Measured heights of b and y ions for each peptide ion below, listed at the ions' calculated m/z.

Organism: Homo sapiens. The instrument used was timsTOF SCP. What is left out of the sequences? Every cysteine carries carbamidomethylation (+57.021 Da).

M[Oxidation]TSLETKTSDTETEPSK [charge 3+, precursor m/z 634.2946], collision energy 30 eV
331.198 81 y3
662.317 100 y12^2+
690.330 47 y6
826.897 25 y15^2+
877.421 65 y16^2+
993.437 48 y9
1094.485 64 y10
1323.627 42 y12

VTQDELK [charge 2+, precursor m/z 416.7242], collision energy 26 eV
260.197 32 y2
329.182 71 b3
389.239 27 y3
504.266 12 y4
632.325 76 y5
733.373 100 y6

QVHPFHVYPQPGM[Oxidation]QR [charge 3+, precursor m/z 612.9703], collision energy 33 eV
365.193 62 b3
373.690 79 b6^2+
423.224 15 b7^2+
496.735 48 y8^2+
504.756 22 b8^2+
507.234 45 y4
604.287 70 y5
609.314 59 b5
614.798 55 y10^2+
617.312 7 b10^2+
694.349 50 b12^2+
732.346 56 y6
736.859 81 y12^2+
746.373 51 b6
805.388 100 y13^2+
829.398 49 y7
845.442 64 b7
992.462 36 y8
1008.505 39 b8
1091.530 64 y9

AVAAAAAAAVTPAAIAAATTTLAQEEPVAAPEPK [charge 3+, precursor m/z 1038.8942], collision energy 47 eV
244.166 74 y2
313.187 97 b4
373.208 92 y3
384.224 49 b5
455.261 54 b6
470.261 100 y4
526.298 66 b7
541.298 83 y5
597.336 74 b8
612.335 67 y6
668.373 50 b9
711.404 50 y7
767.441 93 b10
790.912 74 y15^2+
808.456 78 y8
868.489 78 b11
937.499 31 y9
1194.600 36 y11
1265.637 33 y12

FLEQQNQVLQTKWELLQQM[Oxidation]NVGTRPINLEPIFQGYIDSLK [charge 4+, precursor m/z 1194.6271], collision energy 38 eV
347.229 61 y3
535.779 100 y9^2+
575.340 75 y5
640.848 79 y11^2+
705.369 65 y12^2+
729.391 53 b12^2+
738.403 74 y6
760.362 19 b6
795.425 40 y7
923.483 43 y8
1002.052 41 y17^2+
1070.552 19 y9
1100.573 35 b9
1280.688 49 y11